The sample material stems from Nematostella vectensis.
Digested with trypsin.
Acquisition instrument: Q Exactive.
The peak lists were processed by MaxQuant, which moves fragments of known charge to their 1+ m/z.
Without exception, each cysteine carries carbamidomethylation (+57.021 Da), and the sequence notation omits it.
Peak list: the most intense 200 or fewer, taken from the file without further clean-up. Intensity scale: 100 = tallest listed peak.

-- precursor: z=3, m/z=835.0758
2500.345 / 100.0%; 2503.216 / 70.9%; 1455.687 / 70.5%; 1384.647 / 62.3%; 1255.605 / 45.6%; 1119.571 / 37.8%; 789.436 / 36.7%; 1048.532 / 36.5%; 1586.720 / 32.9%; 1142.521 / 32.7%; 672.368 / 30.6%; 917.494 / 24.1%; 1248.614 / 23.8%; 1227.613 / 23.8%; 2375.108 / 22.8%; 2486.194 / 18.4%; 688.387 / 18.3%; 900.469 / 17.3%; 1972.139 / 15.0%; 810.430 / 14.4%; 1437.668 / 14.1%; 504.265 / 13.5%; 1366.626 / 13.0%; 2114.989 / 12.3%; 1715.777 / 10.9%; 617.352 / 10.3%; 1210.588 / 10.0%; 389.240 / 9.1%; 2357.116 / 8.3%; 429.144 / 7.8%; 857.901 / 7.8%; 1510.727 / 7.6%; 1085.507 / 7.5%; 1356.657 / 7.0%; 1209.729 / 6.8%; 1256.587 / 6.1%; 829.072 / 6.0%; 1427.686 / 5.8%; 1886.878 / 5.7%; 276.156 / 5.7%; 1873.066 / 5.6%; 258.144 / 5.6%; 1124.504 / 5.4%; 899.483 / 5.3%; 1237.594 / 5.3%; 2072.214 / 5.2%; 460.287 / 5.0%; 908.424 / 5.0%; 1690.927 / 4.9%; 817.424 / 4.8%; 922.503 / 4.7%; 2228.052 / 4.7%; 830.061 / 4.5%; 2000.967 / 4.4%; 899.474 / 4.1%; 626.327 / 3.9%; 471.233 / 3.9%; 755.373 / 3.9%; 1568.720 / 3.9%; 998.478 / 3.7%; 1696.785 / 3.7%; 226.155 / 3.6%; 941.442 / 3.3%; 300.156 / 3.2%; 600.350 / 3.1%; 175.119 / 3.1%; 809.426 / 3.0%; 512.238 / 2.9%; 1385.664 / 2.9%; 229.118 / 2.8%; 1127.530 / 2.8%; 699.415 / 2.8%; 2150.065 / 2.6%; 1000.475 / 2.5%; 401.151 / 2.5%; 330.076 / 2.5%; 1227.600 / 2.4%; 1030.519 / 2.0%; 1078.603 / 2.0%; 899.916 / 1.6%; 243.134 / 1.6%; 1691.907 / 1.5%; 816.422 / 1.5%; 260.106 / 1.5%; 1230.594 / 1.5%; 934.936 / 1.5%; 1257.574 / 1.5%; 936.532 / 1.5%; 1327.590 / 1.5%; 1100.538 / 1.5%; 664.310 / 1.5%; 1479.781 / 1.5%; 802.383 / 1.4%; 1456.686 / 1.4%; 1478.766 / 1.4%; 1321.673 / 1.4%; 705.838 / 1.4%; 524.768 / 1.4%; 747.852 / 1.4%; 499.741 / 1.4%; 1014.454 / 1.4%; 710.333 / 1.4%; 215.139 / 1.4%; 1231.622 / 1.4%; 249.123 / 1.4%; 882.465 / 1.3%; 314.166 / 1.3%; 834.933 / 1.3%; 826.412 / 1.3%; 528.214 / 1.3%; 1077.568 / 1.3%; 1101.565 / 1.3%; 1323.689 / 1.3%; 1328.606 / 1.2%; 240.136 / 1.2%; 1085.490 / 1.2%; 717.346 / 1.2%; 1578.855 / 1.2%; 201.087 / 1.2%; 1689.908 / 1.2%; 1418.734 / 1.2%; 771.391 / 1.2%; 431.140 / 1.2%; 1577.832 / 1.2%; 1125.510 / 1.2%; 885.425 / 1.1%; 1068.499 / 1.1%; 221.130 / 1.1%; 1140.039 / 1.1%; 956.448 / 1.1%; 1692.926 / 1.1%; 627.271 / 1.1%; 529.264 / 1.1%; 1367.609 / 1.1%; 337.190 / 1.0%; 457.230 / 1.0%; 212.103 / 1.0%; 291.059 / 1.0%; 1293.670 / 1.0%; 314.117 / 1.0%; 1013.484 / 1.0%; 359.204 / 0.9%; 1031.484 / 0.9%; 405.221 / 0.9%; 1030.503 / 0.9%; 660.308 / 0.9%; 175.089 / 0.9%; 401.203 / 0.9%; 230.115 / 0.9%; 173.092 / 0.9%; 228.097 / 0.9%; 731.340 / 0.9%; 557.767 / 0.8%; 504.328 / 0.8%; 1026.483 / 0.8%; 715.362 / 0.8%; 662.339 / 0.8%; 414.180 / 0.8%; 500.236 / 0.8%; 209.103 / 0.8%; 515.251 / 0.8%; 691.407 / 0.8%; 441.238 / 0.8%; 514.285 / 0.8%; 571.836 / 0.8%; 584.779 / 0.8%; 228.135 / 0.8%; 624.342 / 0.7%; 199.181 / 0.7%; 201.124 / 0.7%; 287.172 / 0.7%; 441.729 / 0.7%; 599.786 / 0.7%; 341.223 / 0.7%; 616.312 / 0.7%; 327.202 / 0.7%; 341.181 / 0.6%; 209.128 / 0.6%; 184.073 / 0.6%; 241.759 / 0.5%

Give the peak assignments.
276.16 -> y2 +EK, 389.24 -> y3 +L, 504.27 -> y4 +D, 617.35 -> y5 +L, 688.39 -> y6 +A, 789.44 -> y7 +T, 917.49 -> y8 +Q, 1048.53 -> y9 +M, 524.77 -> y9^2, 1119.57 -> y10 +A, 1248.61 -> y11 +E, 1418.73 -> y13 +GL, 2375.11 -> y21, 226.16 -> b2 +KP, 626.33 -> b5 +ERD, 755.37 -> b6 +E, 941.44 -> b7 +W, 471.23 -> b7^2, 998.48 -> b8 +G, 499.74 -> b8^2, 1085.51 -> b9 +S, 1142.52 -> b10 +G, 1255.61 -> b11 +L, 1384.65 -> b12 +E, 1455.69 -> b13 +A, 1586.72 -> b14 +M, 857.90 -> b15^2 +Q, 908.42 -> b16^2 +T, 1886.88 -> b17 +A, 1000.48 -> b18^2 +L, 2114.99 -> b19 +D, 2228.05 -> b20 +L, 2357.12 -> b21 +E, 258.14 -> y2-18, 899.48 -> y8-18, 900.47 -> y8-17, 1030.52 -> y9-18, 1101.57 -> y10-18, 1230.59 -> y11-18, 209.13 -> b2-17, 337.19 -> b3-18, 1124.50 -> b10-18, 1237.59 -> b11-18, 1366.63 -> b12-18, 1367.61 -> b12-17, 1437.67 -> b13-18, 1568.72 -> b14-18, 1696.79 -> b15-18, 899.92 -> b16-17^2, 934.94 -> b17-18^2, 327.20 -> a3, 1227.61 -> a11, 1356.66 -> a12, 1427.69 -> a13, 829.07 -> parent-18^3, 2503.22 -> parent, 173.09 -> internal-TA, 201.09 -> internal-EA, 201.12 -> internal-LD-28, 212.10 -> internal-QT-18, 215.14 -> internal-LE-28, 229.12 -> internal-LD, 230.12 -> internal-QT, 243.13 -> internal-LE, 260.11 -> internal-MQ, 300.16 -> internal-GLE, 401.20 -> internal-TALD, 627.27 -> internal-PERDE, 1125.51 -> b10-18 isotope, 1456.69 -> b13 isotope

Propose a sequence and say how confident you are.
  KPERDEWGSGLEAMQTALDLEK, probability 0.99